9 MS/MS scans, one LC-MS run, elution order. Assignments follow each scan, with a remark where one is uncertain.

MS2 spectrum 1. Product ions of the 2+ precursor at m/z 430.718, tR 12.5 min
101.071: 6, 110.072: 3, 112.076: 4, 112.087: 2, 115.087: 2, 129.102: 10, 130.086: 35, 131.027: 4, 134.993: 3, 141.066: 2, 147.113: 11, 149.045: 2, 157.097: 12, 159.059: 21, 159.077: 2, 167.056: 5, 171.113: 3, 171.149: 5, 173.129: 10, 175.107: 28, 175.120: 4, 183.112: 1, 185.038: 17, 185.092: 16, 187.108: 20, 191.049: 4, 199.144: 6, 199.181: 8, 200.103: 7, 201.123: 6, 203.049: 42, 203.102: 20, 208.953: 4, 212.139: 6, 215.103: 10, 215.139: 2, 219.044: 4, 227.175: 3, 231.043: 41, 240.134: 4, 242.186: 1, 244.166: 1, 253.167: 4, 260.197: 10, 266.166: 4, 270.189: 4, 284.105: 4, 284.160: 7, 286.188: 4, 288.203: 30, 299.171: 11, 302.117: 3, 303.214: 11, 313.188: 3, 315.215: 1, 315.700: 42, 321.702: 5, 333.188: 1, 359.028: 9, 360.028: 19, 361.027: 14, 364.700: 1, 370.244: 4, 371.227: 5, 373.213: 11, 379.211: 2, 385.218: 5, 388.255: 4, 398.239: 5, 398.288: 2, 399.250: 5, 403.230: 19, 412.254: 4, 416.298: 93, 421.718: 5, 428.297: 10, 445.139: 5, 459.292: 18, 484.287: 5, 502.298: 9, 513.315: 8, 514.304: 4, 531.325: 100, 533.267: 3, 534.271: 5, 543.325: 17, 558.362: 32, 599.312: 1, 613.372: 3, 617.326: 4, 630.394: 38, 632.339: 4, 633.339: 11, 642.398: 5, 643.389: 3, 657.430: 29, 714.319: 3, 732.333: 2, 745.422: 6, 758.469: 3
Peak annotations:
y4 531.325
y3 416.298
a2 203.049
y5²⁺ 315.700
b2 231.043
y5 630.394
y1-NH3 130.086
internal-SV 187.108
y1 147.113
y2 303.214
internal-VD 215.103
y1-H2O 129.102
y4-H2O 513.315
b4 445.139
internal-DIR 385.218
parent-H2O²⁺ 421.718
internal-VDIR 484.287
y4²⁺ 266.166
y2-NH3 286.188
a3 302.117
b6 714.319
y5-NH3 613.372
y3-H2O 398.288
imm. R-NH3 112.087
Suggested sequence: C(+39.99)SVDIRK
Confidence in the match: favoured, 65%

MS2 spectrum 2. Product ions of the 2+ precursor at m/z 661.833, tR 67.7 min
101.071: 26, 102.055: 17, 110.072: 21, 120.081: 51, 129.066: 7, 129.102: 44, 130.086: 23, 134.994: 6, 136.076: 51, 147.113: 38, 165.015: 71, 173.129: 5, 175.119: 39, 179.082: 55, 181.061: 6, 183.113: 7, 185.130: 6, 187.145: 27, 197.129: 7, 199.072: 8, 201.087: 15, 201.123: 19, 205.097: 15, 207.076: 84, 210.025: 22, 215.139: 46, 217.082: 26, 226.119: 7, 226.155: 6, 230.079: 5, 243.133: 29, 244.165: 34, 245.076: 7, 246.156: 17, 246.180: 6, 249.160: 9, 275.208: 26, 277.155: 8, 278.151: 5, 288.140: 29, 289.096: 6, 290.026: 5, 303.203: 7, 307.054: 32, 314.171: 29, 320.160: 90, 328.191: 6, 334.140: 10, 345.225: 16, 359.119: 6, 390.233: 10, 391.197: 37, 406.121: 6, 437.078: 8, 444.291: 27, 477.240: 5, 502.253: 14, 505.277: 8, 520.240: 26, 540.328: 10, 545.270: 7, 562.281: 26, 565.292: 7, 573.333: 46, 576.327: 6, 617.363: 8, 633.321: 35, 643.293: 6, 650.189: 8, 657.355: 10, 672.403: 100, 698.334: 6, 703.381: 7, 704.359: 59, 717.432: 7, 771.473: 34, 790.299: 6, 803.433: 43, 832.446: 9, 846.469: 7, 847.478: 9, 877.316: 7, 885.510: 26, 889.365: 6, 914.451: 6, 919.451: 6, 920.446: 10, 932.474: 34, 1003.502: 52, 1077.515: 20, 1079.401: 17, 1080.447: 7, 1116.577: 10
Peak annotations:
b2 320.160
b1 207.076
y7 704.359
a1 179.082
y10 1003.502
imm. Y 136.076
y1-H2O 129.102
y8 803.433
y1 147.113
b3 391.197
y6 633.321
y9 932.474
internal-LAE 314.171
b4 520.240
y5 562.281
y2 275.208
y1-NH3 130.086
imm. E 102.055
y10²⁺ 502.253
y3 390.233
y11 1116.577
y9-H2O 914.451
internal-AGDD 359.119
Suggested sequence: (+43.01)-YLAEVAAGDDKK
Confidence in the match: probable, 90%
Bond coverage: 10 of 11; Source protein: 14-3-3 protein zeta/delta (YWHAZ, P63104)

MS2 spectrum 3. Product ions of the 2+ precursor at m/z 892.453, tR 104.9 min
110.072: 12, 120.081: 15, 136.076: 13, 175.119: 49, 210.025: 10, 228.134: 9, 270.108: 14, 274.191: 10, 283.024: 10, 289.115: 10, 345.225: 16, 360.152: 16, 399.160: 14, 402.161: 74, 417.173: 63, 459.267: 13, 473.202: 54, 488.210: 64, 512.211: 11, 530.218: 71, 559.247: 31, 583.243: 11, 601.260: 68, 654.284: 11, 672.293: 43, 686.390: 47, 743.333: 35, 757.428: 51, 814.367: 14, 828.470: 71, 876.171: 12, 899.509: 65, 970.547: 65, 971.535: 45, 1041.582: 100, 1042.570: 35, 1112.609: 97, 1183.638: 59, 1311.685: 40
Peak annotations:
b6 488.210
b5 417.173
y1 175.119
b9 743.333
b7 559.247
b4 360.152
imm. F 120.081
b5-H2O 399.160
imm. H 110.072
Suggested sequence: GQSSGAASPGLFQAGHRR
Confidence in the match: probable, 85%
Bond coverage: 6 of 17; Source protein: Protein numb homolog (NUMB, P49757)

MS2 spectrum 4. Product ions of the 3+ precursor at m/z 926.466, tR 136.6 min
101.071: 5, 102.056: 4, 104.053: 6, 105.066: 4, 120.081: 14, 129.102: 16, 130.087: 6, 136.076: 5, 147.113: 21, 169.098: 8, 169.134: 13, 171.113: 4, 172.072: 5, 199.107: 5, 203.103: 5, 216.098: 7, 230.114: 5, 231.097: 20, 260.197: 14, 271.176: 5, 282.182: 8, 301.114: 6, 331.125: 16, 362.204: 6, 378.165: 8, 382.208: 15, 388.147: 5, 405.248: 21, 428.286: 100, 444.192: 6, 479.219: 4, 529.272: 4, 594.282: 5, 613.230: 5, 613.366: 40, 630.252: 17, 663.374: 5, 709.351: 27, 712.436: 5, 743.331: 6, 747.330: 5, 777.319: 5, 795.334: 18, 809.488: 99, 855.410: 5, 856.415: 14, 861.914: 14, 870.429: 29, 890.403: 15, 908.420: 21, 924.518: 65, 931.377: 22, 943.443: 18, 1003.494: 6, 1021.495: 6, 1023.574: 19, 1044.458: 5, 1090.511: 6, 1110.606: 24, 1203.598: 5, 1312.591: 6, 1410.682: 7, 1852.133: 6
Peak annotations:
y4 428.286
y8 809.488
y9 924.518
y6 613.366
y11 1110.606
y8²⁺ 405.248
y1 147.113
b8 908.420
b2 231.097
y10 1023.574
b7 795.334
y1-H2O 129.102
b8-H2O 890.403
internal-PVGQ 382.208
y2 260.197
imm. F 120.081
internal-PA 169.098
internal-PAL 282.182
b3 378.165
y1-NH3 130.087
b9 1021.495
b9-H2O 1003.494
imm. M 104.053
internal-NGE 301.114
b7-H2O 777.319
y7 712.436
imm. Q 101.071
internal-TQ 230.114
internal-NGES 388.147
internal-PT 199.107
a2 203.103
internal-NG 172.072
b4 479.219
internal-PT-CO 171.113
imm. E 102.056
Suggested sequence: TEFTQGMILPTM(+15.99)NGESVDPVGQPALK isolated at M+1
Confidence in the match: favoured, 70%
Other candidates: TEFTQGMILPTM(+15.99)N(+0.98)GESVDPVGQPALK - outside chance, 20%
Either deamidation, or the instrument picked a heavier isotope.
Source protein: Activator of 90 kDa heat shock protein ATPase homolog 1 (AHSA1, O95433)

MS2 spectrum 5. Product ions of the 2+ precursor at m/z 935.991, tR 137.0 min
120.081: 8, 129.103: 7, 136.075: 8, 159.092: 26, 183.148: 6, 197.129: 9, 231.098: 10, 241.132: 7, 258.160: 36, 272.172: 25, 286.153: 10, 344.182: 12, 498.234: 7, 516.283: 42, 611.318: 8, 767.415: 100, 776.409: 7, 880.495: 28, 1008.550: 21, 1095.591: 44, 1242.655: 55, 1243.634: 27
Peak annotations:
y7 767.415
y11 1242.655
y10 1095.591
a2 258.160
y8 880.495
imm. W 159.092
y2 272.172
y9 1008.550
internal-TEI 344.182
b2 286.153
internal-TE 231.098
imm. F 120.081
b5-H2O 611.318
b6 776.409
b4-H2O 498.234
Suggested sequence: WVTEIFSQIPNNGLPR
Confidence in the match: probable, 90%
Bond coverage: 7 of 15; Source protein: Nardilysin (NRDC, O43847)

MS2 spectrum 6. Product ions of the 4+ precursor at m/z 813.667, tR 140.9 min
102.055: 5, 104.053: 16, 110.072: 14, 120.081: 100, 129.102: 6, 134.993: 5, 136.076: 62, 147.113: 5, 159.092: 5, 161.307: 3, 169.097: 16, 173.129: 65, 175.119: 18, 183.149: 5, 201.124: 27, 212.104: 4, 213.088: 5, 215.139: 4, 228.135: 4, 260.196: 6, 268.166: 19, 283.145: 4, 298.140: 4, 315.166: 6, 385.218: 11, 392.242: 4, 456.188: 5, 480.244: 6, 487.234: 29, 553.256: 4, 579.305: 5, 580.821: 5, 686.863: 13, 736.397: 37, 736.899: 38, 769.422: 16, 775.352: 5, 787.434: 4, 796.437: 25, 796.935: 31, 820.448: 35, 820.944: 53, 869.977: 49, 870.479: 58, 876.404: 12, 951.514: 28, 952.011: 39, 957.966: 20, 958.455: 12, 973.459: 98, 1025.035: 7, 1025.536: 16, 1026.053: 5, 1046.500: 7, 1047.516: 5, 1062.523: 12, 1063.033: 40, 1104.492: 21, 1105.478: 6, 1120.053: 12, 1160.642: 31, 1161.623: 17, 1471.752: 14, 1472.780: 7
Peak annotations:
imm. F 120.081
y8 973.459
imm. Y 136.076
b16²⁺ M+1 870.479
b15²⁺ M+1 820.944
b16²⁺ 869.977
b17²⁺ M+1 952.011
b13²⁺ M+1 736.899
b13²⁺ 736.397
b15²⁺ 820.448
b10 1160.642
y8²⁺ 487.234
b17²⁺ 951.514
y9 1104.492
internal-VPA 268.166
y1 175.119
imm. M 104.053
internal-PA 169.097
b18²⁺ M+1 1025.536
imm. H 110.072
b12²⁺ 686.863
y7 876.404
y3-H2O 385.218
b18²⁺ 1025.035
y18²⁺ 1046.500
internal-PDVPA 480.244
internal-DP 213.088
imm. E 102.055
b10²⁺ 580.821
y6 775.352
internal-NI 228.135
Suggested sequence: LLLHSDRDPIPDVPAVYFVMPTEENIDR
Confidence in the match: probable, 90%
Bond coverage: 12 of 27; Source protein: Sec1 family domain-containing protein 1 (SCFD1, Q8WVM8)

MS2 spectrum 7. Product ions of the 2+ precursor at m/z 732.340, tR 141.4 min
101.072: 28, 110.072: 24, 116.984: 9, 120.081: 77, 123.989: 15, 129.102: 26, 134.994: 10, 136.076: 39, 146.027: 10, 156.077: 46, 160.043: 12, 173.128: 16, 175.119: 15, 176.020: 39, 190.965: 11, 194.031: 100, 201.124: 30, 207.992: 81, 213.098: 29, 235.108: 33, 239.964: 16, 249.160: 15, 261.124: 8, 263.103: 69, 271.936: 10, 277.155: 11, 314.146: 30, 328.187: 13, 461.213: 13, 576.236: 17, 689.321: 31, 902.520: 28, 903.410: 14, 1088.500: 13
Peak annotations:
imm. F 120.081
b2 263.103
y1 156.077
a2 235.108
y6 689.321
y3 314.146
y2 213.098
imm. Q 101.072
imm. H 110.072
y5 576.236
y8 903.410
y10 1088.500
y4 461.213
internal-DVI 328.187
Suggested sequence: FDLGQDVIDFTGH
Confidence in the match: secure, 99%
Bond coverage: 9 of 12

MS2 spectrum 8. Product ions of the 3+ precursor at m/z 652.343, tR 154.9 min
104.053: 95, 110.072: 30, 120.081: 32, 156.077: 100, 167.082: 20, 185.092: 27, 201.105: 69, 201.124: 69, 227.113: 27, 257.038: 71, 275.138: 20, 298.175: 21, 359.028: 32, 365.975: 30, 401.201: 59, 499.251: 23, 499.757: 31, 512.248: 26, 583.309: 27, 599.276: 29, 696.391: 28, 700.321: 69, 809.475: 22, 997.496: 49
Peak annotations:
y1 156.077
imm. M 104.053
y7 700.321
internal-LS 201.124
b4 401.201
y10 997.496
imm. H 110.072
y6 599.276
b7-H2O 696.391
y2 227.113
internal-PS 185.092
y5 512.248
y10²⁺ 499.251
b8-H2O 809.475
internal-PSL 298.175
internal-PS-H2O 167.082
Suggested sequence: LATDLLSLMPSLTSGEVAH
Confidence in the match: probable, 90%
Bond coverage: 7 of 18; Source protein: FAST kinase domain-containing protein 4 (TBRG4, Q969Z0)

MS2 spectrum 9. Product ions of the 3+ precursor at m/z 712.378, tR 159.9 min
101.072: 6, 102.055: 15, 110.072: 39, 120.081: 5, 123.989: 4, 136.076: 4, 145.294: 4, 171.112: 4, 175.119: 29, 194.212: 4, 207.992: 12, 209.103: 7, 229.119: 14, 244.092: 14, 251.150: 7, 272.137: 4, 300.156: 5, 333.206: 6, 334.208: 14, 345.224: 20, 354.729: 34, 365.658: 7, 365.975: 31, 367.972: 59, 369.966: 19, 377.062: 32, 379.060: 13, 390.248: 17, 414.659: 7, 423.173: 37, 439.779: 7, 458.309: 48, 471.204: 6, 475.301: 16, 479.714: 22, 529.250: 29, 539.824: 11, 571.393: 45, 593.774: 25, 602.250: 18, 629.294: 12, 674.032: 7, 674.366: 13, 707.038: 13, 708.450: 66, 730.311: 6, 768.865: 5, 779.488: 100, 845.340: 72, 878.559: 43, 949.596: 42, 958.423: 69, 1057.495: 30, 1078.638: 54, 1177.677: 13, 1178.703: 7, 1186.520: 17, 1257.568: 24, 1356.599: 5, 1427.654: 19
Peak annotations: none made
Suggested sequence: not identified

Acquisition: This sample is of Homo sapiens origin. Conditions of this sample: strain: U2OS; material: cells. Proteins were digested with trypsin. For these measurements the instrument was Q Exactive.